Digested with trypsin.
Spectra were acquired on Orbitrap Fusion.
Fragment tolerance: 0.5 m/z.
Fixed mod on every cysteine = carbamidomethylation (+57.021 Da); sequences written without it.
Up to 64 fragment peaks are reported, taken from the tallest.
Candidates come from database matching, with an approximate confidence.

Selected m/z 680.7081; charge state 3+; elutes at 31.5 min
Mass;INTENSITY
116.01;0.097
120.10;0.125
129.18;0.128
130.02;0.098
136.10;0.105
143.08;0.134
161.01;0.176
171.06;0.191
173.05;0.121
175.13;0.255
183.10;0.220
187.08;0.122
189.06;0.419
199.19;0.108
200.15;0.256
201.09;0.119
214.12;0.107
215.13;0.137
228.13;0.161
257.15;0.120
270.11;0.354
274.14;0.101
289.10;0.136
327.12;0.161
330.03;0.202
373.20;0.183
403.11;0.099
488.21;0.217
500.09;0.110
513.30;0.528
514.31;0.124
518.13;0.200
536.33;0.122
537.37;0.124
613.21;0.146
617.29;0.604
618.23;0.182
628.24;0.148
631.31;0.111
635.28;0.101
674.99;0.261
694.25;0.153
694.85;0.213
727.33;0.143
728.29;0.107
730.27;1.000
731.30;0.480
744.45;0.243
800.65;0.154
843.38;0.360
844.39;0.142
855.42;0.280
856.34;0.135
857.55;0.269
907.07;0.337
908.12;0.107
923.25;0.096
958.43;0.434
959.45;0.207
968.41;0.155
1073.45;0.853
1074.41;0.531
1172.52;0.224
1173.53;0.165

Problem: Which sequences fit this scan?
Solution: {"QVVNLVCQMLQVDPLKR": 0.99}

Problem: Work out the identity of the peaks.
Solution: 175.13 -> y1, 200.15 -> a2, 228.13 -> b2, 257.15 -> y4^2, 327.12 -> b3, 513.30 -> y4, 514.31 -> y4 13C, 536.33 -> b5-H2O, 628.24 -> y5, 635.28 -> b6-H2O, 674.99 -> p-H2O^3, 694.85 -> y11^2, 727.33 -> y6, 800.65 -> y13^2, 855.42 -> y7, 856.34 -> y7 13C, 857.55 -> y14^2, 907.07 -> y15^2, 968.41 -> y8

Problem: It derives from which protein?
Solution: non-specific serine/threonine protein kinase (AMPKalpha, Q5U118, Drosophila melanogaster), residues 252 to 268.

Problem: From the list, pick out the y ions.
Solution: y1, y4, y5, y6, y7, y8, y11, y13, y14 and y15.